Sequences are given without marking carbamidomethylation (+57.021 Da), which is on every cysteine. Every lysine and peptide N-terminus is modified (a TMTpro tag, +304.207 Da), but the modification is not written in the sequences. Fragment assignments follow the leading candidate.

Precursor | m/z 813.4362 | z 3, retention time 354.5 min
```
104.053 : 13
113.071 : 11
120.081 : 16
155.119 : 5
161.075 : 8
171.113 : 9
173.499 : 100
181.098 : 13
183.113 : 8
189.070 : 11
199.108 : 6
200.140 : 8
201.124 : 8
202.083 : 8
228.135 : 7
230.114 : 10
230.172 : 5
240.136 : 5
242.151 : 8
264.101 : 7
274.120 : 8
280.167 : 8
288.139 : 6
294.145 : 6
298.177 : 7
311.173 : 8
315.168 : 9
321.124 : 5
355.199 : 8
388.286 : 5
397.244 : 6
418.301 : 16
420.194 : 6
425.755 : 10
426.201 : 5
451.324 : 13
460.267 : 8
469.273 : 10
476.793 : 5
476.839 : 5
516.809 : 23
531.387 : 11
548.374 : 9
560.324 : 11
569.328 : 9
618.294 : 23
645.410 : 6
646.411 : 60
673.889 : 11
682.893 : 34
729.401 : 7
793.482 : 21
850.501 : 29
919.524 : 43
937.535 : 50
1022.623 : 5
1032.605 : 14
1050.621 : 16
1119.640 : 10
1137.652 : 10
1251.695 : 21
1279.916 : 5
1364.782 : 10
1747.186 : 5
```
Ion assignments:
104.05,Imm-M
120.08,Imm-F
161.08,internal GM-CO
171.11,internal PT-CO
181.10,internal PT-H2O
183.11,internal SL-H2O
189.07,internal GM
199.11,internal PT
200.14,internal NL-CO
201.12,internal SL
202.08,internal SN
228.14,internal NL
230.11,internal TQ
242.15,internal LQ
264.10,y2
280.17,internal PTV-H2O
288.14,internal VGM
298.18,internal PTV
315.17,internal LSN
321.12,y3
355.20,internal PTVG
418.30,b1
420.19,y4
531.39,b2
618.29,y6
646.41,b3
793.48,b4
850.50,b5
919.52,b6-H2O
937.54,b6
1022.62,a7
1032.61,b7-H2O
1050.62,b7
1119.64,b8-H2O
1137.65,b8
1251.70,b9
1364.78,b10
Top hit: LLDFGSLSNLQVTQPTVGMN, 0.99
Modifications: only the fixed ones
Chemical formula: C101[13C]7H177N25[15N]2O34S
Precursor error: +0.8 ppm
Bonds covered: 14 of 19
Protein: Small ribosomal subunit protein eS17 (Rps17, P63276)
Precursor neutral mass: 2437.287 Da
Order not fixed by the main ion series: Q11-Q14, P15-T16, M19-N20

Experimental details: The biological material was derived from Mus musculus. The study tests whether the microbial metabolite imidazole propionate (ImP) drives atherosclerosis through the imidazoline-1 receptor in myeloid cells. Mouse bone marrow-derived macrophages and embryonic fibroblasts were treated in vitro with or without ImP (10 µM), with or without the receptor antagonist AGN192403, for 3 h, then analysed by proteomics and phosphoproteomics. Enzyme: trypsin. The peptide ions were fragmented by HCD; the mass spectrometer was Orbitrap Fusion.